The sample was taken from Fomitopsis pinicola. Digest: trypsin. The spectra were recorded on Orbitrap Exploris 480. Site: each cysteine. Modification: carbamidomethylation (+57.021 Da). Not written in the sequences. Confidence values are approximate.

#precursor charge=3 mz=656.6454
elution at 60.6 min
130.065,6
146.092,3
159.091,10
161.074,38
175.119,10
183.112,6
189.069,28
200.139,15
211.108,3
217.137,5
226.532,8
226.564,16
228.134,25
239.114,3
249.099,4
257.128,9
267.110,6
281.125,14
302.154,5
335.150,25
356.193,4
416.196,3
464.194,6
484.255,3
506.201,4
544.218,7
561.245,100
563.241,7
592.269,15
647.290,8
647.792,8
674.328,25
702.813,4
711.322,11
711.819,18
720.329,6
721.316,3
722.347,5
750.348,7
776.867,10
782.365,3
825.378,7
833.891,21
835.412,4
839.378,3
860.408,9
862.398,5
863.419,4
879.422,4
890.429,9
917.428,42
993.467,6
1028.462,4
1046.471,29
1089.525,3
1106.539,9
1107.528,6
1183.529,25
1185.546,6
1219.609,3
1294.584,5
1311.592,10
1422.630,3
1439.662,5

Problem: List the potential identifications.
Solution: GMINIQQHEGWLPECR
Certainty: 0.99

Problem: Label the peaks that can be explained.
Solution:
| m/z | ion |
|---|---|
| 175.119 | y1 +R |
| 335.150 | y2 +C |
| 464.194 | y3 +E |
| 561.245 | y4 +P |
| 281.125 | y4 2+ |
| 674.328 | y5 +L |
| 860.408 | y6 +W |
| 917.428 | y7 +G |
| 1046.471 | y8 +E |
| 1183.529 | y9 +H |
| 592.269 | y9 2+ |
| 1311.592 | y10 +Q |
| 720.329 | y11 2+ +Q |
| 776.867 | y12 2+ +I |
| 833.891 | y13 2+ +N |
| 890.429 | y14 2+ +I |
| 189.069 | b2 +GM |
| 302.154 | b3 +I |
| 416.196 | b4 +N |
| 544.218 | y4-NH3 |
| 1028.462 | y8-H2O |
| 647.290 | y10-H2O 2+ |
| 1422.630 | y11-NH3 |
| 711.322 | y11-H2O 2+ |
| 711.819 | y11-NH3 2+ |
| 825.378 | y13-NH3 2+ |
| 161.074 | a2 |
| 200.139 | internal IN-CO |
| 228.134 | internal IN |
| 239.114 | internal HE-CO |
| 249.099 | internal HE-H2O |
| 267.110 | internal HE |
| 356.193 | internal NIQ |
| 159.091 | imm W |
| 647.792 | y10-H2O 2+ 13C |

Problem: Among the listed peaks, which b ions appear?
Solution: b2, b3 and b4.

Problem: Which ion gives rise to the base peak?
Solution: At m/z 561.245: y4, corresponding to the last 4 residues (PECR), charge 1+.

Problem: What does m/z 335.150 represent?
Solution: Identity of m/z 335.150: y2 - the last 2 residues (CR), charge 1+.